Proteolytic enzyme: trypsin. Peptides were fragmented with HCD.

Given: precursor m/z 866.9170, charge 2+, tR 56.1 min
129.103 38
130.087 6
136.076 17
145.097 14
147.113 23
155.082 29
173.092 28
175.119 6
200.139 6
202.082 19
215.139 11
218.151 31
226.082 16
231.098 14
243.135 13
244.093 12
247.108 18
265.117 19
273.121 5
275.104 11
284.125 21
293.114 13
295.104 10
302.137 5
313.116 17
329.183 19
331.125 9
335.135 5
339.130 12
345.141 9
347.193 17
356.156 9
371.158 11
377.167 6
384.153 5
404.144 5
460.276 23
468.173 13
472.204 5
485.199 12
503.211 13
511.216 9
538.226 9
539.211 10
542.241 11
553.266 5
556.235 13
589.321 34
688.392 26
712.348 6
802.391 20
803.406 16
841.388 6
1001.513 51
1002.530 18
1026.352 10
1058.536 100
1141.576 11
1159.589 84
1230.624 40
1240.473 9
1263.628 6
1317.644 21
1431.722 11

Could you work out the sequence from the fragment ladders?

With m/z 866.9170 and charge 2+, the precursor has a neutral mass of 1731.819 Da.

y ladder from the C-terminus, baseline water + proton = 19.018:
y1 147.113: +128.095 = K
y2 218.151: +71.038 = A
y3 347.193: +129.042 = E
y4 460.276: +113.083 = L/I
y5 589.321: +129.045 = E
y6 688.392: +99.071 = V
y7 803.406: +115.014 = D
y9 1001.513: +198.107 = a gap, perhaps P + T
y10 1058.536: +57.023 = G
y11 1159.589: +101.053 = T
y12 1230.624: +71.035 = A
y13 1317.644: +87.020 = S
The last y ion falls 415.18 short of MH+, which corresponds to an unassigned stretch

In the b series, reading runs from the N-terminus and begins at a proton (1.007):
b2 173.092: +172.085 = a gap, perhaps A + T
b3 302.137: +129.045 = E
b5 503.211: +201.074 = a gap, perhaps N + S

Given the precursor mass, the b ion at 302.137 and the y ion at 1317.644 break bonds that are 114.05 apart: N

From these steps alone: {172.085}ENSATG{198.107}DVELEAK. Mass does not tell L from I, so L stands for either.

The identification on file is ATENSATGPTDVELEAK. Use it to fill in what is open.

Gap 172.085 -> AT (172.085)
Gap 198.107 -> PT (198.100)
Total: 1731.816 Da calculated, 1731.819 Da from the precursor.

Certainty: 99%
Explained peaks:
  1058.536 y10
  1159.589 y11
  1001.513 y9
  1230.624 y12
  129.103 y1-H2O
  589.321 y5
  218.151 y2
  155.082 b2-H2O
  173.092 b2
  688.392 y6
  147.113 y1
  460.276 y4
  284.125 b3-H2O
  1317.644 y13
  202.082 NS internal
  329.183 y3-H2O
  347.193 y3
  313.116 ENS-H2O internal
  226.082 EN-H2O internal
  803.406 y7
  231.098 TE internal
  145.097 a2
  556.235 b6-H2O
  243.135 EL internal
  503.211 b5
  244.093 EN internal
  485.199 b5-H2O
  1141.576 y11-H2O
  371.158 GPTD internal
  215.139 EL-CO internal
  345.141 TEN internal
  331.125 ENS internal
  130.087 y1-NH3
  200.139 y2-H2O
  302.137 b3
  273.121 NSA internal